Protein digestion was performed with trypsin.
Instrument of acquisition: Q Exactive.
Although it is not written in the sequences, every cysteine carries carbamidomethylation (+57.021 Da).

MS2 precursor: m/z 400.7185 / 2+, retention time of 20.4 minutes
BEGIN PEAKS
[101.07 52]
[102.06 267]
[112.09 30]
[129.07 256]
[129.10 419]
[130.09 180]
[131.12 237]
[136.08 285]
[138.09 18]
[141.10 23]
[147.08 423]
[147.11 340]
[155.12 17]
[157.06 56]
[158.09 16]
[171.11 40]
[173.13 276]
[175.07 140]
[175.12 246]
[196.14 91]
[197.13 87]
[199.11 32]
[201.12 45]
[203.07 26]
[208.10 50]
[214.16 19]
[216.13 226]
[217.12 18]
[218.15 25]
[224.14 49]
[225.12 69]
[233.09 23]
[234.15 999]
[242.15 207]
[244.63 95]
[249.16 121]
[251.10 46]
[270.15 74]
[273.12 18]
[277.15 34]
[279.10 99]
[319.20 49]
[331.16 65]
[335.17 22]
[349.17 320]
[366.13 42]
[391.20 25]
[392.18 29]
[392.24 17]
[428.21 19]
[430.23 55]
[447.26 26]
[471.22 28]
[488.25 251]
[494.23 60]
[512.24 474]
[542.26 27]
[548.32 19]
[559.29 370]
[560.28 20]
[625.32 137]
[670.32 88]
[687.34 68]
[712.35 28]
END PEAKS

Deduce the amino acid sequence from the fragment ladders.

The precursor has m/z 400.7185 and charge 2+, which gives a neutral mass of 799.422 Da.

y series from the C-terminal end, starting value H2O + H+ (19.018):
y1 175.12: +156.10 = R
y3 391.20: +216.08 = a gap (could be D + T, or E + S, in either order)
y4 488.25: +97.05 = P
y5 559.29: +71.04 = A
y6 687.34: +128.05 = Q
From the final y ion to the full peptide (MH+): 113.09 = L/I

Partial sequence: LQAP<gap 216.08>R. Leu and Ile weigh the same, so both are written L.

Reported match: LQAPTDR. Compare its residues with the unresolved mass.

- TD: calculated 216.075, observed 216.08
The peptide's calculated mass is 799.419 Da.

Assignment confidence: 99%
Marked peaks: y1 = 175.12, y3 = 391.20, y4 = 488.25, y4 2+ = 244.63, y5 = 559.29, y6 = 687.34, b2 = 242.15, y1-NH3 = 158.09, y2-NH3 = 273.12, y4-NH3 = 471.22, y5-NH3 = 542.26, y6-NH3 = 670.32, y6-H2O 2+ = 335.17, b2-H2O = 224.14, b2-NH3 = 225.12, a2 = 214.16, immonium Q = 101.07, immonium R-NH3 = 112.09
Likely co-fragmented peptide: SSIYDSK/2 at m/z 400.20, with y1 = 147.11, b2 = 175.07, y2 = 234.15, y3 = 349.17, y4 = 512.24, y5 = 625.32, y6 = 712.35